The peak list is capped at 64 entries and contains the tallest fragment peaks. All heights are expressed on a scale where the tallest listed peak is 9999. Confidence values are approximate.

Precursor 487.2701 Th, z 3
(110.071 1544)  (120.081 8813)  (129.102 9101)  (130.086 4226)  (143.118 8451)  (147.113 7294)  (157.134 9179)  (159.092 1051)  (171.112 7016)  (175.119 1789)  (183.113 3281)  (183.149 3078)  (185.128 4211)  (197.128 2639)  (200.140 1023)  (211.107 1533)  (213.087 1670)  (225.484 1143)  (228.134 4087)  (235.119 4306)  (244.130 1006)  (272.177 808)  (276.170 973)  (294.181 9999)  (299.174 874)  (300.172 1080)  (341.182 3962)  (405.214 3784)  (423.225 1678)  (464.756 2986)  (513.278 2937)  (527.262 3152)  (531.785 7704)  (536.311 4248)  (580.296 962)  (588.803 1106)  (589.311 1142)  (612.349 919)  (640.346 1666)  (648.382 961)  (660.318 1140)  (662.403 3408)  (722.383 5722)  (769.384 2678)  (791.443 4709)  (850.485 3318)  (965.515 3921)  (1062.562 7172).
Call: VALNPDKWIEFK
Est. probability: 99%
PTMs: none
Formula: C70H106N16O18
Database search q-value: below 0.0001
Protein match: NADH-cytochrome b5 reductase (A0A3Q7HB75)
Location: 66-77
Protein's organism: Solanum lycopersicum
Precursor neutral mass: 1458.788 Da
Residues whose order the peaks leave open: V1-A2
Assignments: 120.081: imm(F), 129.102: y1-H2O, 130.086: y1-NH3, 143.118: a2, 147.113: y1, 157.134: int(AL-CO), 159.092: imm(W), 171.112: b2, 185.128: int(AL), 200.140: int(LN-CO), 213.087: int(PD), 228.134: int(LN), 244.130: int(DK), 272.177: int(WI-CO), 276.170: y2-H2O, 294.181: y2, 299.174: int(ALN), 300.172: int(WI), 341.182: int(PDK), 405.214: y3-H2O, 423.225: y3, 527.262: int(PDKW), 531.785: y8++, 536.311: y4, 580.296: y9-NH3++, 588.803: y9++, 640.346: int(PDKWI), 722.383: y5, 769.384: int(PDKWIE), 850.485: y6, 965.515: y7, 1062.562: y8

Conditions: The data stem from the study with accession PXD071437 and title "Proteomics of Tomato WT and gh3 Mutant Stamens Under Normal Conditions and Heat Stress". Taxonomy: Solanum lycopersicum. Conditions of this sample: strain: Micro-Tom; material: stamens from 10 mm floral buds. Proteins were proteolysed with trypsin. Instrument | Q Exactive.